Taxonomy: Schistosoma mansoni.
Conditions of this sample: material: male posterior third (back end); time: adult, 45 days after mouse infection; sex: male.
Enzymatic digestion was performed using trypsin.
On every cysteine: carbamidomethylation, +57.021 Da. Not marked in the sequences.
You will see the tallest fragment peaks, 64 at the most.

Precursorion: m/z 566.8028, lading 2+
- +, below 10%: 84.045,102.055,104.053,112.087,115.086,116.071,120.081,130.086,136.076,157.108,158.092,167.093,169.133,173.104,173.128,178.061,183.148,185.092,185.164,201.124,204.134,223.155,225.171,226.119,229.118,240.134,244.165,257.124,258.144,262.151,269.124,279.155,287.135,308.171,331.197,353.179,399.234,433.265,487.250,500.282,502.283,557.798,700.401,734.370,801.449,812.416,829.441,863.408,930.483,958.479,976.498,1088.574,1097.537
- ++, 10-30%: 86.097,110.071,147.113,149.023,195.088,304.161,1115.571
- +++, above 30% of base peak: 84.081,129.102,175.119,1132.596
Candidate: RIQ[Deamidated]TVTEER
Conf.: 99%
Chemical formula: C46H81N15O18
Bond coverage: 7 of 8
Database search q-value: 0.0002
From protein: LTD domain-containing protein (A0A5K4FFR4)
Annotation: 175.12 -> y1, 304.16 -> y2, 734.37 -> y6, 863.41 -> y7, 976.50 -> y8, 399.23 -> b3, 500.28 -> b4, 700.40 -> b6, 829.44 -> b7, 958.48 -> b8, 157.11 -> y1-H2O, 158.09 -> y1-NH3, 287.14 -> y2-NH3, 812.42 -> b7-NH3, 801.45 -> a7, 930.48 -> a8, 557.80 -> prec-H2O^2, 1132.60 -> prec, 84.05 -> immonium E-H2O, 86.10 -> immonium L/I, 102.06 -> immonium E, 112.09 -> immonium R-NH3